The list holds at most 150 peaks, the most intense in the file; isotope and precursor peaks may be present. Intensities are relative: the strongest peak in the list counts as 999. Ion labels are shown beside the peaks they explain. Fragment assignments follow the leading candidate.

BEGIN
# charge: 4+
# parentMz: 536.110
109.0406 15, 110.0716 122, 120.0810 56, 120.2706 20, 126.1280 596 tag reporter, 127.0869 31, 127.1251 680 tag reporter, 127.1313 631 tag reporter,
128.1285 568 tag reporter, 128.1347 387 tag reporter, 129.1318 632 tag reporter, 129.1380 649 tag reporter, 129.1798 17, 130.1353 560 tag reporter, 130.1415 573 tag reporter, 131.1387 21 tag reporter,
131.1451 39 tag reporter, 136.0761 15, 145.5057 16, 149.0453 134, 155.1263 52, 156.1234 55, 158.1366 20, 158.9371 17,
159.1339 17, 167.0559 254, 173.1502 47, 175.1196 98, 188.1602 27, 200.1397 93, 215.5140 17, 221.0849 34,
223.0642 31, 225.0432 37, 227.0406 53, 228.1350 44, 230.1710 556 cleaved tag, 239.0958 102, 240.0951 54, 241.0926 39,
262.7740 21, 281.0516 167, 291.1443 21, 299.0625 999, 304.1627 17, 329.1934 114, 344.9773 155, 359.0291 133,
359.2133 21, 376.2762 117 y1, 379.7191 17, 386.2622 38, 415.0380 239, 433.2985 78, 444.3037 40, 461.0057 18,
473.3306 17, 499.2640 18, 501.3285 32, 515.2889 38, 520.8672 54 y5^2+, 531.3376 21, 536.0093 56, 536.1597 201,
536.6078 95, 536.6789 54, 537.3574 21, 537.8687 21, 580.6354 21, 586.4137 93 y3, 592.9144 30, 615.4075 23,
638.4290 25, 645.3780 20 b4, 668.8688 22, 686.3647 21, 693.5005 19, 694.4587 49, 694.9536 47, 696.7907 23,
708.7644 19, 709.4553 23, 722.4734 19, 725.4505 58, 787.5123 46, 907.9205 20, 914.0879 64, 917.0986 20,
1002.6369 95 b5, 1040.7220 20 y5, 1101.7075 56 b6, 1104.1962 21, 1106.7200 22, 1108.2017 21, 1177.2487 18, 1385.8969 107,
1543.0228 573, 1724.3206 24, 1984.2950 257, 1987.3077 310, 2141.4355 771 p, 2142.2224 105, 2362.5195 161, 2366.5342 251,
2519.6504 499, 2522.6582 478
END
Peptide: [TMT6plex]-TNTVK[TMT6plex]VPK[TMT6plex]PIK[TMT6plex] - 90%
Molecular formula: C88[13C]16H181N19[15N]4O23
Backbone bonds with an ion: 5 of 10
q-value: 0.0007
Protein: Ketosamine-3-kinase (FN3KRP, Q9HA64)
Position in protein: 65-75
Taxon: Homo sapiens
Residues the ladder does not order: T1-V4, P7-K8, P9-I10

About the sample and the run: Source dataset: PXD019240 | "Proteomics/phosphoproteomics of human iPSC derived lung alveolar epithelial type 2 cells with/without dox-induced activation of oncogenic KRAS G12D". The origin of the sample is Homo sapiens. The sample: strain: iPSC line with NKX2-1 GFP and SFTPC tdTomato reporters; material: iPSC-derived alveolar epithelial type 2 cells; genotype: doxycycline-inducible KRAS G12D in AAVS1; extract: whole proteome; tmt mix: doxycycline vs vehicle. The peptides result from digestion with trypsin. The instrument used was Q Exactive HF-X. The peak lists were processed by MaxQuant, which moves fragments of known charge to their 1+ m/z.